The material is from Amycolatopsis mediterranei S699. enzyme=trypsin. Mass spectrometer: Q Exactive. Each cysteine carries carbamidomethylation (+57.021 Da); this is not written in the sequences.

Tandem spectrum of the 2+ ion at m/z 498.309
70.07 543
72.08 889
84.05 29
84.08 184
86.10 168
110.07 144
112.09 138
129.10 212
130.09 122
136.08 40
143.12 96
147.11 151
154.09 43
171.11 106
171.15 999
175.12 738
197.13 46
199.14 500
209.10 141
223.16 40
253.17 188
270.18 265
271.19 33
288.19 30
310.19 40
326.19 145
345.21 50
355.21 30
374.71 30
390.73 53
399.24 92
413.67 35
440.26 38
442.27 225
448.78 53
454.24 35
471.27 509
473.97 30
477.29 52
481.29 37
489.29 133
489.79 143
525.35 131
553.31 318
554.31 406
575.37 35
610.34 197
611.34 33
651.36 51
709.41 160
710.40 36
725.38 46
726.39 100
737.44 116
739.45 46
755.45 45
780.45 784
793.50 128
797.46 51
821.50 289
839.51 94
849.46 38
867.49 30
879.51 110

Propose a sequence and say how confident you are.
1. VVAVRPAQR, very high

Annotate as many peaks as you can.
a2 = 171.15, imm. V = 72.08, y7-NH3 = 780.45, y1 = 175.12, imm. P = 70.07, y4 = 471.27, b2 = 199.14, b8 = 821.50, b3 = 270.18, y5-NH3 = 610.34, y6-NH3 = 709.41, p-NH3++ = 489.79, imm. R-NH3 = 112.09, b5 = 525.35, a8 = 793.50, y8-NH3 = 879.51, int VA = 171.11, int VA-CO = 143.12, y7++ = 399.24, y8++ = 448.78, y7-NH3++ = 390.73, y8-NH3++ = 440.26, y4-NH3 = 454.24, y6-NH3++ = 355.21, imm. Q-NH3 = 84.05
Probable second peptide in the scan: LRPGEPPTK, charge 2, m/z 497.79; its peaks: y1 = 147.11, y3 = 345.21, y4 = 442.27, b5 = 553.31, y7 = 725.38